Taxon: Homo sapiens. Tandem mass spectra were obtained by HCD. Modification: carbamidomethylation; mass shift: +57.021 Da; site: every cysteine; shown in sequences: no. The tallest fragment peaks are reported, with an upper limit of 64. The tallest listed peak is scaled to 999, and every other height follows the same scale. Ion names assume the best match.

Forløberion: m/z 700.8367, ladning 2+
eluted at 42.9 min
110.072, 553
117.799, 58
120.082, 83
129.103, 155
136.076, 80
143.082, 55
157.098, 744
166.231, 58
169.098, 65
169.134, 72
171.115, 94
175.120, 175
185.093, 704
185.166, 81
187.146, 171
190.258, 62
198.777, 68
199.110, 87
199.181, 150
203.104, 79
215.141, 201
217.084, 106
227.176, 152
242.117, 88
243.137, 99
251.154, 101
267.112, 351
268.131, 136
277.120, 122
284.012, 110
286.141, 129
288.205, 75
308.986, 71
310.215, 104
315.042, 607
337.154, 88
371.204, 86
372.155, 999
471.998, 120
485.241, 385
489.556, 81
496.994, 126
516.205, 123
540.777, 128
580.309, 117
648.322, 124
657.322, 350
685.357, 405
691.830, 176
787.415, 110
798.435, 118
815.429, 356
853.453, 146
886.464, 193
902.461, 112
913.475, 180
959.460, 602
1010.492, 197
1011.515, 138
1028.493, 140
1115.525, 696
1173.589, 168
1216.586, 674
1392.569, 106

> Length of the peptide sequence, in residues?
Residues: 13.

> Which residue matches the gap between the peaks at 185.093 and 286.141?
That is a gap of 101.048, so it matches threonine (T) (residue mass 101.048).

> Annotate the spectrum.
372.155 -> y3, 157.098 -> a2, 185.093 -> b2, 1115.525 -> y10, 1216.586 -> y11, 110.072 -> H immonium, 685.357 -> y6, 485.241 -> y4, 267.112 -> int HE, 657.322 -> y12++, 1010.492 -> y9-H2O, 913.475 -> y8, 691.830 -> prec-H2O++, 227.176 -> int LL, 199.181 -> int LL-CO, 1028.493 -> y9, 1011.515 -> b10-H2O, 268.131 -> b3-H2O, 286.141 -> b3, 648.322 -> b12++, 798.435 -> y7, 580.309 -> y5-H2O, 217.084 -> y2-H2O, 251.154 -> int LH, 171.115 -> int PT-CO, 199.110 -> int PT

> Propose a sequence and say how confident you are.
SPTSDDISLLHES 99%

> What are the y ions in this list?
y3, y4, y6, y7, y8, y9, y10, y11 and y12.